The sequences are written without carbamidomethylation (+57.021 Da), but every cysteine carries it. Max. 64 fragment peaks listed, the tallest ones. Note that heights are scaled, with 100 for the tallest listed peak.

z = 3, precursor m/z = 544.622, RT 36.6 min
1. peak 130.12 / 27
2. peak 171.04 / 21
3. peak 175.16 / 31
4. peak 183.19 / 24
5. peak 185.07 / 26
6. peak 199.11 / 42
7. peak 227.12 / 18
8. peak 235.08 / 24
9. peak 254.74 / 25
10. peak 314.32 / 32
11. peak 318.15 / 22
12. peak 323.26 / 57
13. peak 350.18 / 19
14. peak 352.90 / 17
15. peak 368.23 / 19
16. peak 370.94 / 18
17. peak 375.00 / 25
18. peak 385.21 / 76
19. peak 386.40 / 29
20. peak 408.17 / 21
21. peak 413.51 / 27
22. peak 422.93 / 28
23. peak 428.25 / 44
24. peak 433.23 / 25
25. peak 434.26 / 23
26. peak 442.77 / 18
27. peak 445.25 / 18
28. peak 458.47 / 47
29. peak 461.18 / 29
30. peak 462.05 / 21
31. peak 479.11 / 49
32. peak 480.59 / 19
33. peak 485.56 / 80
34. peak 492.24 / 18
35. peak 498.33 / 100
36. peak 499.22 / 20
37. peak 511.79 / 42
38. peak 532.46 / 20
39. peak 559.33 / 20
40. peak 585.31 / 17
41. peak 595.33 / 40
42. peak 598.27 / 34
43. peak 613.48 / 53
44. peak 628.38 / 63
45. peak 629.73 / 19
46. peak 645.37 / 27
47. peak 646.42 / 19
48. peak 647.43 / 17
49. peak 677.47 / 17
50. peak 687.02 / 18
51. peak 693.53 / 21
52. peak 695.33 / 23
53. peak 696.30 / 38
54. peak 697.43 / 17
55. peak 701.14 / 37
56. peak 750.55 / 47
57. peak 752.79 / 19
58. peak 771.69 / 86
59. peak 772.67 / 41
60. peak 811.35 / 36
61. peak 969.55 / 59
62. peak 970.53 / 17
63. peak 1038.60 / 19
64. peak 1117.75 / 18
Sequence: QVNHPSPTGTDLPIR [near certain, 99%]
Modified residues: none
Elemental formula: C70H114N22O23
Calculated monoisotopic mass: 1630.8427 Da
Matched intensity: 36%
Backbone bonds with an ion: 8 of 14
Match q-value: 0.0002
Protein match: Transcriptional regulator PpsR (ppsR, A0A1S1P639)
Protein's organism: Methylorubrum extorquens
Precursor neutral mass: 1630.844 Da
Residues whose order the peaks leave open: V2-H4, P5-S6, P7-T8, G9-T10, P13-I14
Fragment annotation: y1 at 175.16 | a3 at 314.32 | y3-NH3 at 368.23 | y3 at 385.21 | b4-H2O at 461.18 | b4 at 479.11 | y9²⁺ at 485.56 | y4 at 498.33 | y4 iso1 at 499.22 | y5 at 613.48 | b6-H2O at 645.37 | y14²⁺ at 752.79 | y7 at 771.69 | y7 iso1 at 772.67 | y9 at 969.55 | y9 iso1 at 970.53

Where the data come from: Taxon: Methylorubrum extorquens PA1. Enzyme used for proteolysis: trypsin. Which instrument and fragmentation? Orbitrap Fusion and HCD. Fragment tolerance: 0.5 m/z.